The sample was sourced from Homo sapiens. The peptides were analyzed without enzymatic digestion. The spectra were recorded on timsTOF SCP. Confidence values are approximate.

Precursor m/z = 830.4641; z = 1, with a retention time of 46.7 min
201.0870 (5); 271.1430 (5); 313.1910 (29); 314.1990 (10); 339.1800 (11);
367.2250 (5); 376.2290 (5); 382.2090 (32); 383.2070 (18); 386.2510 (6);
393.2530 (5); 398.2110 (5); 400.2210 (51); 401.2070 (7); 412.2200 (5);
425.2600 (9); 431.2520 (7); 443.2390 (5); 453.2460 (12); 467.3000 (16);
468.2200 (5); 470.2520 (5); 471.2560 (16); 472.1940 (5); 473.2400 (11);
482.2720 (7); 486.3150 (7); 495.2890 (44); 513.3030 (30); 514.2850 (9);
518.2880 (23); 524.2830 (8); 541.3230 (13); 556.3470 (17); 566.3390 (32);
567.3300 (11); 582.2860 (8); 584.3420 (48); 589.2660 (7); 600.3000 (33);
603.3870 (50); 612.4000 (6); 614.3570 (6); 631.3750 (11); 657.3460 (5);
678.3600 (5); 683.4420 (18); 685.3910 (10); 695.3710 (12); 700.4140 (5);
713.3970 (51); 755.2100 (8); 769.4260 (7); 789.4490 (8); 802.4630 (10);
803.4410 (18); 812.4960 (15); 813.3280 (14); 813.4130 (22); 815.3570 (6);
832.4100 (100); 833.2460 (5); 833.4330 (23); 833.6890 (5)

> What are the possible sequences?
AQISLAEV (prob. 95%)

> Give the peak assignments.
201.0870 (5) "int AE"; 271.1430 (5) "?"; 313.1910 (29) "b3"; 314.1990 (10) "b3 13C"; 339.1800 (11) "?";
367.2250 (5) "?"; 376.2290 (5) "?"; 382.2090 (32) "b4-18"; 383.2070 (18) "b4-17"; 386.2510 (6) "?";
393.2530 (5) "?"; 398.2110 (5) "?"; 400.2210 (51) "b4"; 401.2070 (7) "int SLAE"; 412.2200 (5) "?";
425.2600 (9) "?"; 431.2520 (7) "y4"; 443.2390 (5) "?"; 453.2460 (12) "?"; 467.3000 (16) "?";
468.2200 (5) "?"; 470.2520 (5) "?"; 471.2560 (16) "?"; 472.1940 (5) "?"; 473.2400 (11) "?";
482.2720 (7) "?"; 486.3150 (7) "?"; 495.2890 (44) "b5-18"; 513.3030 (30) "b5"; 514.2850 (9) "?";
518.2880 (23) "y5"; 524.2830 (8) "?"; 541.3230 (13) "?"; 556.3470 (17) "a6"; 566.3390 (32) "b6-18";
567.3300 (11) "b6-17"; 582.2860 (8) "?"; 584.3420 (48) "b6"; 589.2660 (7) "?"; 600.3000 (33) "?";
603.3870 (50) "?"; 612.4000 (6) "?"; 614.3570 (6) "?"; 631.3750 (11) "y6"; 657.3460 (5) "?";
678.3600 (5) "?"; 683.4420 (18) "?"; 685.3910 (10) "a7"; 695.3710 (12) "b7-18"; 700.4140 (5) "?";
713.3970 (51) "b7"; 755.2100 (8) "?"; 769.4260 (7) "?"; 789.4490 (8) "?"; 802.4630 (10) "?";
803.4410 (18) "?"; 812.4960 (15) "?"; 813.3280 (14) "?"; 813.4130 (22) "?"; 815.3570 (6) "?";
832.4100 (100) "?"; 833.2460 (5) "?"; 833.4330 (23) "?"; 833.6890 (5) "?"

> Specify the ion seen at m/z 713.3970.
m/z 713.3970 is identified as b7, representing the first 7 residues (AQISLAE), charge 1+.

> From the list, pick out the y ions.
y4, y5 and y6.

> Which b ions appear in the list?
b3, b4, b5, b6 and b7.